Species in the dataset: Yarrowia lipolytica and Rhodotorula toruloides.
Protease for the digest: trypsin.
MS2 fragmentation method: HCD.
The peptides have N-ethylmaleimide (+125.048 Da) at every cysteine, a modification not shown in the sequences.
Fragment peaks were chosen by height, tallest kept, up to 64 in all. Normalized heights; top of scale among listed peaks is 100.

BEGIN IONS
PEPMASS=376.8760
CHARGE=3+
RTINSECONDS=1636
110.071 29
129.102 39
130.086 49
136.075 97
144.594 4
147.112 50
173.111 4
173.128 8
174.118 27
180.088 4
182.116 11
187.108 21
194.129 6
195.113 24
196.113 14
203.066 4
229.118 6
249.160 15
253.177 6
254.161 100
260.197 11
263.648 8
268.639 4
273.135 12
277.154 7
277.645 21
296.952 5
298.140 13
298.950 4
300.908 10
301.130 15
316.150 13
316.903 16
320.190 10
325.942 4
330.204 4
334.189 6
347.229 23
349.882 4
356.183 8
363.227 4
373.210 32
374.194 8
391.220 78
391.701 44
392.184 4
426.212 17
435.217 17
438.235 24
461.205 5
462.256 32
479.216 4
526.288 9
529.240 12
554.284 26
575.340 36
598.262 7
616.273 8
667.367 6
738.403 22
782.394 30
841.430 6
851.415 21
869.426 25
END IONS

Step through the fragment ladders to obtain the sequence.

The neutral mass of the precursor (m/z 376.8760, 3+) is 1127.606 Da.

y series, reading in from the C-terminus, initial value water plus a proton (19.018):
y1 147.112: +128.094 = K
y2 260.197: +113.085 = L/I
y3 347.229: +87.032 = S
y4 462.256: +115.027 = D
y5 575.340: +113.084 = L/I
y6 738.403: +163.063 = Y
Remaining mass between the last y ion and MH+: 390.21 = residues not identified by this step

The b ions, taken from the N-terminus, build up from a proton (1.007):
b2 254.161: +253.154 = a gap (could be P + R, in either order)
b3 391.220: +137.059 = H
b4 554.284: +163.064 = Y
b5 667.367: +113.083 = L/I
b6 782.394: +115.027 = D
b7 869.426: +87.032 = S
MH+ - H2O - last b ion: 241.18 = a gap (could be K + L/I, in either order)

The steps fix [gap 253.154]HYLDSLK, where a mass stands for residues that they leave open. Any L could be I.

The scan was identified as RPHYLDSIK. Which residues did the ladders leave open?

- RP: calculated 253.154, observed 253.154
Calculated mass 1127.609 Da; observed 1127.606 Da.

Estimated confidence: 0.99
Fragment ions: 110.07 is immonium H | 129.10 is y1-H2O | 130.09 is y1-NH3 | 136.08 is immonium Y | 147.11 is y1 | 174.12 is y3²⁺ | 187.11 is b3-H2O²⁺ | 196.11 is b3²⁺ | 203.07 is int DS | 229.12 is int LD | 249.16 is int YL-CO | 254.16 is b2 | 260.20 is y2 | 268.64 is b4-H2O²⁺ | 273.14 is int HY-CO | 277.15 is int YL | 277.65 is b4²⁺ | 298.14 is int LDS-H2O | 301.13 is int HY | 316.15 is int LDS | 330.20 is y3-NH3 | 334.19 is b5²⁺ | 347.23 is y3 | 363.23 is a3 | 373.21 is b3-H2O | 374.19 is b3-NH3 | 391.22 is b3 | 391.70 is b6²⁺ | 392.18 is int YLD | 426.21 is b7-H2O²⁺ | 435.22 is b7²⁺ | 438.24 is y7²⁺ | 462.26 is y4 | 479.22 is int YLDS | 526.29 is a4 | 529.24 is int HYLD | 554.28 is b4 | 575.34 is y5 | 667.37 is b5 | 738.40 is y6 | 782.39 is b6 | 841.43 is a7 | 851.42 is b7-H2O | 869.43 is b7